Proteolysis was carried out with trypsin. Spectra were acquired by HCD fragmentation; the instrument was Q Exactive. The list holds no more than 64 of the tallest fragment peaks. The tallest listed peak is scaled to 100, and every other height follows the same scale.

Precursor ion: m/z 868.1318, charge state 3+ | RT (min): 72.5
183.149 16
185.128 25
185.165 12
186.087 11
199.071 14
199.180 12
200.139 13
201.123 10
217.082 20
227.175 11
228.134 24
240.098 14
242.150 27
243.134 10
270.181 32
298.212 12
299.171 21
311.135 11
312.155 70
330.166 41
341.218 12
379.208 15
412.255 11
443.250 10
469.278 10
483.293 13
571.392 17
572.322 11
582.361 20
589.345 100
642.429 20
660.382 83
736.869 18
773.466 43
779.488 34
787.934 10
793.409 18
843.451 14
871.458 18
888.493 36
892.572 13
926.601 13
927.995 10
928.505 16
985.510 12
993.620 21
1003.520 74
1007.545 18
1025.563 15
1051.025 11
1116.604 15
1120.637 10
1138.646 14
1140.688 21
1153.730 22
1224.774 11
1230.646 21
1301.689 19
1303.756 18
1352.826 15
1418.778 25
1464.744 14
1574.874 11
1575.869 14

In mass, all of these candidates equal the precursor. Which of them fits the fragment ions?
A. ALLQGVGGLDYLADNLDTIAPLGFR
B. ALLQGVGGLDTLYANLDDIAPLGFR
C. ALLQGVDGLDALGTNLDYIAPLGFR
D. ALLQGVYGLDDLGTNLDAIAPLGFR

B

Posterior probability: 0.99
What each peak is:
185.128  b2
186.087  int(QG)
199.180  int(LL-CO)
200.139  int(NL-CO)
227.175  int(LL)
228.134  int(NL)
242.150  int(LQ)
298.212  b3
299.171  int(LQG)
379.208  y3
412.255  int(LLQG)
483.293  b5
572.322  y5-NH3
582.361  b6
589.345  y5
660.382  y6
773.466  y7
871.458  y8-NH3
888.493  y8
985.510  y9-H2O
1003.520  y9
1007.545  b11-H2O
1025.563  b11
1116.604  y10
1120.637  b12-H2O
1138.646  b12
1230.646  y11
1301.689  prec++
1464.744  y13
Probably mixed in: DTLIEQAEQGVDYFTIHAGLLLR (3+, m/z 868.13): b2 217.082, b3 330.166, b4 443.250, y5 571.392, y6 642.429, y7 779.488, y8 892.572, y9 993.620, y10 1140.688, y11 1303.756, y12 1418.778, y14 1574.874